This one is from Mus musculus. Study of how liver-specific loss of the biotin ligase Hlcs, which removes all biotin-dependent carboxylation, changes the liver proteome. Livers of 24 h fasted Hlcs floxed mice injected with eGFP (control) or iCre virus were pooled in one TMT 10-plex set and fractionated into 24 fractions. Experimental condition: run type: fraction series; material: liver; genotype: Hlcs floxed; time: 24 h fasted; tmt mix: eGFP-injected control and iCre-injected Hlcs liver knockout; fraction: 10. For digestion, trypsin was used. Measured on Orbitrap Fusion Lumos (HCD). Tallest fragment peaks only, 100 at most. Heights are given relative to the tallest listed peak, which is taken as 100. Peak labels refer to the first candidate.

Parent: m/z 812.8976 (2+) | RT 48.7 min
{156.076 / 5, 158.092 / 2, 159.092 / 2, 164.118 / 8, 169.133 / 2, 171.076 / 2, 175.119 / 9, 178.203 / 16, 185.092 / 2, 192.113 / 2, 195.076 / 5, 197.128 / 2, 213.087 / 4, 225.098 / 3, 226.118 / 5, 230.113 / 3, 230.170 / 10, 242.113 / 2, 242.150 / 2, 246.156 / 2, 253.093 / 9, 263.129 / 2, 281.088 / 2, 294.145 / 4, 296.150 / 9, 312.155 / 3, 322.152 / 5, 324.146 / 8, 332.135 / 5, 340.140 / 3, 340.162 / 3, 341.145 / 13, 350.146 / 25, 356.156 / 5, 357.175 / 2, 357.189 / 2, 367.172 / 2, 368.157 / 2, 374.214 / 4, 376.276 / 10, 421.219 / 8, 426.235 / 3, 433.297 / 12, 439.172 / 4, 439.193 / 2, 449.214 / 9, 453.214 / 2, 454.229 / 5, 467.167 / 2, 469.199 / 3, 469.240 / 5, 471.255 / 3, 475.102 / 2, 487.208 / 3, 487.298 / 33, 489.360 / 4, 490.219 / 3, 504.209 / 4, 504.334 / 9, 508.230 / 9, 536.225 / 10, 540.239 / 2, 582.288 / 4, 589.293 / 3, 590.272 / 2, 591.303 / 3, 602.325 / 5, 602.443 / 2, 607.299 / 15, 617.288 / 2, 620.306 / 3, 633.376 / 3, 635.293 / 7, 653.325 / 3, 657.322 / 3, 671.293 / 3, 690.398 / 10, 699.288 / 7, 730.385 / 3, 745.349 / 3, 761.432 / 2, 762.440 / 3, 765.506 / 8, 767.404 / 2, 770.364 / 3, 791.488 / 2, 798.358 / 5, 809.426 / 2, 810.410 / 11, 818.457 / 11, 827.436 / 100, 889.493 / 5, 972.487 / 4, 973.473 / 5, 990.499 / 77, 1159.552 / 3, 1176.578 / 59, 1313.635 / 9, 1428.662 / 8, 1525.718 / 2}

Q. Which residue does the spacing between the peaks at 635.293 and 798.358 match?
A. Difference 163.065, in line with tyrosine (Y) (residue mass 163.063).

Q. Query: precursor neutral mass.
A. With 1.00728 as the proton mass, (m/z − 1.00728) × 2 = 1623.781 Da.

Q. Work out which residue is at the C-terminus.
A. That is arginine (R).

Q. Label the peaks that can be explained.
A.
175.119: y1
246.156: y2
374.214: y3
487.298: y4
602.325: y5
730.385: y6
827.436: y7
990.499: y8
1176.578: y9
1313.635: y10
657.322: y10^2
1428.662: y11
1525.718: y12
197.128: b2
312.155: b3
449.214: b4
635.293: b5
798.358: b6
158.092: y1-NH3
357.189: y3-NH3
809.426: y7-H2O
810.410: y7-NH3
972.487: y8-H2O
973.473: y8-NH3
1159.552: y9-NH3
294.145: b3-H2O
617.288: b5-H2O
169.133: a2
421.219: a4
607.299: a5
770.364: a6
185.092: internal PD-CO
213.087: internal PD
225.098: internal DH-CO
226.118: internal PQ
242.150: internal LQ
253.093: internal DH
296.150: internal HW-CO
324.146: internal HW
341.145: internal PQD
350.146: internal PDH
357.175: internal QDL
439.172: internal DHW
454.229: internal PQDL
487.208: internal HWY
504.209: internal YPQD
536.225: internal PDHW
582.288: internal PQDLQ
653.325: internal PQDLQA
699.288: internal PDHWY
159.092: Imm-W

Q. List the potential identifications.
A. VPDHWYPQDLQAR, confident

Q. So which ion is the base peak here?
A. m/z 827.436 corresponds to y7, i.e. the last 7 residues (PQDLQAR), charge 1+.

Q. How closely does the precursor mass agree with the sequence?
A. Using the theoretical m/z of 812.8970, one obtains an error of +0.8 ppm.

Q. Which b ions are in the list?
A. b2, b3, b4, b5 and b6.